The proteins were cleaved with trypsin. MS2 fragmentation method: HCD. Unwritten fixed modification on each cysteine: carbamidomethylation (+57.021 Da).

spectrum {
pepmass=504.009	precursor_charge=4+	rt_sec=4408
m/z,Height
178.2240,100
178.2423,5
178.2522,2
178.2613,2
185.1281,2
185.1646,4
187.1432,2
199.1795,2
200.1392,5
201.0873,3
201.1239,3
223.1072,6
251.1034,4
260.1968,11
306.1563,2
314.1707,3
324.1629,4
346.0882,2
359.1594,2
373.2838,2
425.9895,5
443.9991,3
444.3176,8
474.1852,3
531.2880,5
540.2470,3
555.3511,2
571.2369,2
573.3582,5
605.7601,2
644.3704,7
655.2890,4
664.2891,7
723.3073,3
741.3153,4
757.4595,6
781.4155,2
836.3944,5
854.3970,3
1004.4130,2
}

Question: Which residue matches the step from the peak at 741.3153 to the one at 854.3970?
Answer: The step is 113.0817; leucine or isoleucine (L/I) has residue mass 113.0841 and matches it.

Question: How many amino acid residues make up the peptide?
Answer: It contains 18 residues.

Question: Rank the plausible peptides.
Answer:
1) VSHTDNSLKDDDLEAILK	99%

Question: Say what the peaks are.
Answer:
187.1432  y(3)^2+
260.1968  y(2)
306.1563  b(3)-18
314.1707  internal LEA
324.1629  b(3)
346.0882  internal DDD
373.2838  y(3)
444.3176  y(4)
474.1852  internal KDDD
540.2470  b(5)
555.3511  y(5)-18
573.3582  y(5)
655.2890  b(12)-18^2+
664.2891  b(12)^2+
723.3073  b(7)-18
741.3153  b(7)
836.3944  b(8)-18
854.3970  b(8)

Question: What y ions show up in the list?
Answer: y2, y3, y4 and y5.